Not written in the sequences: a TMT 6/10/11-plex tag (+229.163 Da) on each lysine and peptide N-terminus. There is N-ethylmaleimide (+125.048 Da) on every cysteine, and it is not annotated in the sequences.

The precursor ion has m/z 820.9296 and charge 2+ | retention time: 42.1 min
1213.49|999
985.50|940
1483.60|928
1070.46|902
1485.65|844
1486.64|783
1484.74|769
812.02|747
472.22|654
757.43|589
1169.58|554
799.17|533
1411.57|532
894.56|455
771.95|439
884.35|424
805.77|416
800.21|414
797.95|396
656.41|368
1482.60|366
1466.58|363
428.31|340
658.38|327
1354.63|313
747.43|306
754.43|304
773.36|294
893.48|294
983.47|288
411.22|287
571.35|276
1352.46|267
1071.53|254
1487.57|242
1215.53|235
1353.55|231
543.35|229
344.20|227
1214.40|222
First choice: GGQVSVCPMPGVR
ID confidence: 0.99
Modified residues: only the fixed ones
Share of listed intensity explained: 51%
Bond coverage: 9 of 12
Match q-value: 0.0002
From protein: Integrin alpha-D (Itgad, Q3V0T4)
Species: Mus musculus
Precursor neutral mass: 1639.845 Da
What each peak is: {"428.31": "y4", "656.41": "y6", "884.35": "y7", "983.47": "y8", "1070.46": "y9", "1169.58": "y10", "1354.63": "y12", "344.20": "b2", "472.22": "b3", "571.35": "b4", "658.38": "b5", "757.43": "b6", "985.50": "b7", "1213.49": "b9", "1466.58": "b12", "411.22": "y4-NH3", "543.35": "a4", "812.02": "p-H2O^2", "1071.53": "y9 13C", "1214.40": "b9 13C"}

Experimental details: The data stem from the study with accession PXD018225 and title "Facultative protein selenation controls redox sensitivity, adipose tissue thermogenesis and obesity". This sample is of Mus musculus origin. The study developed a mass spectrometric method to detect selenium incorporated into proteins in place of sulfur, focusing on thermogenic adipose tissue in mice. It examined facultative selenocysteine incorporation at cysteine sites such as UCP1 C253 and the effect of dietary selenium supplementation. Digestion was done with trypsin. Acquisition details: instrument LTQ Orbitrap Velos, fragmentation CID. MS2 resolution: low (0.5 m/z tolerance).